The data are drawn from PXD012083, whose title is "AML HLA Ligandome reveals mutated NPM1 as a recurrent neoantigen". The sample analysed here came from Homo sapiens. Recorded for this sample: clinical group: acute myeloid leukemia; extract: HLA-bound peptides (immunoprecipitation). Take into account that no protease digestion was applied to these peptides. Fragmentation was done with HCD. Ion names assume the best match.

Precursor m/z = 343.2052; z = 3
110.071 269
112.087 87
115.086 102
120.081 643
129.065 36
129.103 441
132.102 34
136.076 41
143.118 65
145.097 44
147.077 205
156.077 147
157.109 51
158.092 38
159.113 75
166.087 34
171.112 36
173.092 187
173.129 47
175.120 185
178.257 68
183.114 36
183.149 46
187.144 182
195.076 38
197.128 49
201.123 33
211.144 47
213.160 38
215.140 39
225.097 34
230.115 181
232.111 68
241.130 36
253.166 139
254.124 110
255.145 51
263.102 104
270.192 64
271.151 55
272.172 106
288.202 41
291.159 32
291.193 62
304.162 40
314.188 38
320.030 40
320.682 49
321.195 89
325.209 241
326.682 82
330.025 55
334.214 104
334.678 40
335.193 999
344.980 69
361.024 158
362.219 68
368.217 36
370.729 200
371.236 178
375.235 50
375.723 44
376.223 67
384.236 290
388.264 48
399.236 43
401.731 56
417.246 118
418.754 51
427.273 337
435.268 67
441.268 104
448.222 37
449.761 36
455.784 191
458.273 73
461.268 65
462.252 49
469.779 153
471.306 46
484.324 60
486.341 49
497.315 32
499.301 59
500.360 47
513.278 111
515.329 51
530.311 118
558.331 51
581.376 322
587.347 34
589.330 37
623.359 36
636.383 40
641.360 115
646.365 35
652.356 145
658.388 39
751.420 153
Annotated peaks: Imm-R-NH3 112.087 | y2-H2O 129.065 | y2 147.077 | b2-NH3 254.124 | b2 271.151 | b5-NH3++ 326.682 | b5++ 335.193 | b6-H2O++ 375.723 | b3 384.236 | int. RIE 399.236 | b7++ 441.268 | b8-NH3++ 461.268 | b8++ 469.779 | b4 513.278 | y5 515.329 | b5-NH3 652.356 | b6-NH3 751.420
Proposed peptides:
1) NRIERVLGA	99%
Mods: none
Elemental formula: C43H78N16O13
Monoisotopic mass: 1026.5934 Da
Precursor error: +0.3 ppm
Matched intensity: 26%
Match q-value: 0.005
Protein match: Puromycin-sensitive aminopeptidase (NPEPPS, P55786)
Protein positions: 777-785
Organism: Homo sapiens
Stretches of unproven order: N1-R2, V6-L7